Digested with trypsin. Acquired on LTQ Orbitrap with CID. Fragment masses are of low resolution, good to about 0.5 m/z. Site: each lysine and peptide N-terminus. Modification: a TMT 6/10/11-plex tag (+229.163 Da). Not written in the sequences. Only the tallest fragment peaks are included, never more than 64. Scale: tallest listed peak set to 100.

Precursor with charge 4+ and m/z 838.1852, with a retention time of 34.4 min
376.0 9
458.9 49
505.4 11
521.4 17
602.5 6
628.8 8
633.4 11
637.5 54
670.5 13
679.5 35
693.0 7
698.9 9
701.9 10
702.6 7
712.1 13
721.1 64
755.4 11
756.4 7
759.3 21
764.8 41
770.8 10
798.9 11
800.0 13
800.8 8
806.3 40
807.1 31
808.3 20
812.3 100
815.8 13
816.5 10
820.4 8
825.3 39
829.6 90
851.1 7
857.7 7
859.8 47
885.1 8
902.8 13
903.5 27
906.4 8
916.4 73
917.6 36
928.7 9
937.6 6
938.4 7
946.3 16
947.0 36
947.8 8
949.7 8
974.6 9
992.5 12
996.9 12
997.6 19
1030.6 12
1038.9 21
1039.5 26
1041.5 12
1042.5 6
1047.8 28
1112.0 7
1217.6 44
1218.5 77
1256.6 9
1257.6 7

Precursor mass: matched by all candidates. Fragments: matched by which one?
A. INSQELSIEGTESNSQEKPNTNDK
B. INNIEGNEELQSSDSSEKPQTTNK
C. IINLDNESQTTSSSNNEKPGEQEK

Option C. Count of matched b and y ions: 10 for A, 7 for B and 23 for C.

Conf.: very strong
Peak labels: 376.0 [y(1)] | 458.9 [y(6)++] | 505.4 [y(2)] | 602.5 [y(12)+++] | 633.4 [y(3)] | 637.5 [y(7)++] | 698.9 [y(15)+++] | 701.9 [y(8)++] | 759.3 [y(9)++] | 902.8 [y(12)++] | 916.4 [y(6)] | 937.6 [y(13)-H2O++] | 947.0 [y(13)++] | 974.6 [b(16)++] | 996.9 [y(14)++] | 1041.5 [b(7)] | 1042.5 [b(7) isotope] | 1047.8 [y(15)++] | 1112.0 [y(16)++] | 1217.6 [b(18)++] | 1256.6 [b(9)] | 1257.6 [b(9) isotope]